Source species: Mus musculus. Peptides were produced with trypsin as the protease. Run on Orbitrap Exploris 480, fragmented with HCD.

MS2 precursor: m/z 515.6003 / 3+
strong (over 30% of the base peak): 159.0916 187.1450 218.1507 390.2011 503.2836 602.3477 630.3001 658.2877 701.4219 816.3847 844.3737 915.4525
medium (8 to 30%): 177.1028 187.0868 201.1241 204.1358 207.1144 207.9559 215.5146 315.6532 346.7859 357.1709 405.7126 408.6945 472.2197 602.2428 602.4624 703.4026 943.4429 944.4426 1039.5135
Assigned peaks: 218.1507 -> y2+ +AK | 390.2011 -> y4+ +GD | 503.2836 -> y5+ +I | 602.3477 -> y6+ +V | 701.4219 -> y7+ +V | 472.2197 -> b4+ | 658.2877 -> b5+ +W | 844.3737 -> b6+ +W | 943.4429 -> b7+ +V | 201.1241 -> y2-NH3+ | 187.0868 -> y4-NH3++ | 630.3001 -> a5+ | 816.3847 -> a6+ | 915.4525 -> a7+ | 159.0916 -> immonium W
ID: REEGWWVVIGDAK
Match confidence: confident, 99%
Modified residues: none
Chemical formula: C71H105N19O20
Calculated monoisotopic mass: 1543.7783 Da
Mass error: +0.5 ppm
Intensity explained: 71%
Bonds covered: 7 of 12
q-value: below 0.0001
From protein: U5 small nuclear ribonucleoprotein 200 kDa helicase (Snrnp200, Q6P4T2)
Protein's organism: Mus musculus
Neutral mass: 1543.779 Da
Stretches of unproven order: R1-G4, G10-D11, A12-K13